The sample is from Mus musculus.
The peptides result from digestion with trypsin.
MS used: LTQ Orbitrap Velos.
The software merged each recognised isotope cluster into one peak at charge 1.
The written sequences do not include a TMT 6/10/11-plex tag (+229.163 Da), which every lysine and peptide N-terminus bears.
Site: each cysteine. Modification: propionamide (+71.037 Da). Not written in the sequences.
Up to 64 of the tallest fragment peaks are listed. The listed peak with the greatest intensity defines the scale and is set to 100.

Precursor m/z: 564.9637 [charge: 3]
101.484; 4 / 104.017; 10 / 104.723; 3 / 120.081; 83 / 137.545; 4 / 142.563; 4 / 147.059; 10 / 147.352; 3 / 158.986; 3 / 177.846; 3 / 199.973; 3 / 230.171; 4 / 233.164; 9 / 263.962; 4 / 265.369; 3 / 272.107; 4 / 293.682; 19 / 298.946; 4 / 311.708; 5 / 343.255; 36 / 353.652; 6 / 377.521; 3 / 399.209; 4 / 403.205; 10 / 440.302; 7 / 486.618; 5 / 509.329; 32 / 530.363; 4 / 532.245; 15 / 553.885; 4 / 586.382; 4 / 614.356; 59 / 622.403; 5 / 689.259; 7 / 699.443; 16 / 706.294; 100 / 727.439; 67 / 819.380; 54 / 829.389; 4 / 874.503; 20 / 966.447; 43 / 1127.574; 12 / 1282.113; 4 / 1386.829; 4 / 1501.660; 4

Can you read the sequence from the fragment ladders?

A precursor at m/z 564.9637 with charge 3+ means a neutral mass of 1691.869 Da.

y series, C-terminal residue first, counted from water plus a proton (19.018):
y ion 403.205: +384.187 = a stretch of undetermined residues
y ion 532.245: +129.040 = E
y ion 706.294: +174.049 = C(+71.04)
y ion 819.380: +113.086 = L/I
y ion 966.447: +147.067 = F
Last y ion to MH+: 726.43 = a stretch of undetermined residues

b series (read from the N-terminus; start 1.007, a proton):
b1 343.255: +342.248 = L/I with the terminal +229.16
b2 440.302: +97.047 = P
b3 614.356: +174.054 = C(+71.04)
b4 727.439: +113.083 = L/I
b5 874.503: +147.064 = F

Putting the steps together: LPCLFLCE[384.187 Da]. This is not a full sequence. L is written for L/I.

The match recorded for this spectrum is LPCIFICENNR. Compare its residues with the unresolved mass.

384.187: NNR, 384.187 by calculation
Its calculated mass is 1691.869 Da, and the precursor gives 1691.869.

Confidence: high
Matched peaks:
| m/z | ion |
|---|---|
| 120.081 | imm. F |
| 230.171 | cleaved tag |
| 272.107 | int. PC |
| 343.255 | b1 |
| 353.652 | y5(2+) |
| 403.205 | y3 |
| 440.302 | b2 |
| 532.245 | y4 |
| 614.356 | b3 |
| 699.443 | a4 |
| 706.294 | y5 |
| 727.439 | b4 |
| 819.380 | y6 |
| 874.503 | b5 |
| 966.447 | y7 |